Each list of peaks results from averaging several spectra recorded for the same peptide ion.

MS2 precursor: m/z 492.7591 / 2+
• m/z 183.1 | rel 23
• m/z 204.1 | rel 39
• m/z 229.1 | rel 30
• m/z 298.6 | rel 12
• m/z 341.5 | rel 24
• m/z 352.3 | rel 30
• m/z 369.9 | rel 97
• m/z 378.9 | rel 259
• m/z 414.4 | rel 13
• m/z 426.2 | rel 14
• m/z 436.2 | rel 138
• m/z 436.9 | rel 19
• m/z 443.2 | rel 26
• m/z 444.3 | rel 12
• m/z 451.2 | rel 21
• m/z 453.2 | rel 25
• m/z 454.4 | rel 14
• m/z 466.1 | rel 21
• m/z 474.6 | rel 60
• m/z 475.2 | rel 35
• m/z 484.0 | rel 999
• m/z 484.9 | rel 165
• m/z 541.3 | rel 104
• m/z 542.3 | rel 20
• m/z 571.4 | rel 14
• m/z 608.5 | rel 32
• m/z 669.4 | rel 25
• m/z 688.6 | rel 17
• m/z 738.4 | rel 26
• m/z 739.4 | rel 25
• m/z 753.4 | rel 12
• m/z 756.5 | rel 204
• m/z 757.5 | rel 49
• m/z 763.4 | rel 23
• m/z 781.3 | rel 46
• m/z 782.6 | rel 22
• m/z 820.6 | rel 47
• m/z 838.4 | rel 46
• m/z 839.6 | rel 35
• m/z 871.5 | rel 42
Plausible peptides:
1. IDSQSIHGK, probability 99%
PTMs: none
Matched intensity: 75%
Bond coverage: 6 of 8
Protein match: Glycerate 2-kinase (garK, P23524)
Order not fixed by the main ion series: S5-H7
Interpreted peaks:
• m/z 183.1 | rel 23 | annotation unknown
• m/z 204.1 | rel 39 | annotation y2
• m/z 229.1 | rel 30 | annotation b2
• m/z 298.6 | rel 12 | annotation unknown
• m/z 341.5 | rel 24 | annotation unknown
• m/z 352.3 | rel 30 | annotation unknown
• m/z 369.9 | rel 97 | annotation y7-H2O^2
• m/z 378.9 | rel 259 | annotation y7^2
• m/z 414.4 | rel 13 | annotation unknown
• m/z 426.2 | rel 14 | annotation b4-H2O
• m/z 436.2 | rel 138 | annotation y8^2
• m/z 436.9 | rel 19 | annotation unknown
• m/z 443.2 | rel 26 | annotation unknown
• m/z 444.3 | rel 12 | annotation unknown
• m/z 451.2 | rel 21 | annotation unknown
• m/z 453.2 | rel 25 | annotation unknown
• m/z 454.4 | rel 14 | annotation unknown
• m/z 466.1 | rel 21 | annotation unknown
• m/z 474.6 | rel 60 | annotation unknown
• m/z 475.2 | rel 35 | annotation unknown
• m/z 484.0 | rel 999 | annotation precursor-H2O^2
• m/z 484.9 | rel 165 | annotation unknown
• m/z 541.3 | rel 104 | annotation y5
• m/z 542.3 | rel 20 | annotation y5+i
• m/z 571.4 | rel 14 | annotation unknown
• m/z 608.5 | rel 32 | annotation unknown
• m/z 669.4 | rel 25 | annotation y6
• m/z 688.6 | rel 17 | annotation unknown
• m/z 738.4 | rel 26 | annotation y7-H2O
• m/z 739.4 | rel 25 | annotation unknown
• m/z 753.4 | rel 12 | annotation unknown
• m/z 756.5 | rel 204 | annotation y7
• m/z 757.5 | rel 49 | annotation y7+i
• m/z 763.4 | rel 23 | annotation b7-H2O
• m/z 781.3 | rel 46 | annotation b7
• m/z 782.6 | rel 22 | annotation unknown
• m/z 820.6 | rel 47 | annotation unknown
• m/z 838.4 | rel 46 | annotation b8
• m/z 839.6 | rel 35 | annotation unknown
• m/z 871.5 | rel 42 | annotation y8

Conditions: Sample organism: Escherichia coli. Fragmentation used: CID. Low-resolution MS/MS; allow 0.5 m/z on fragment masses.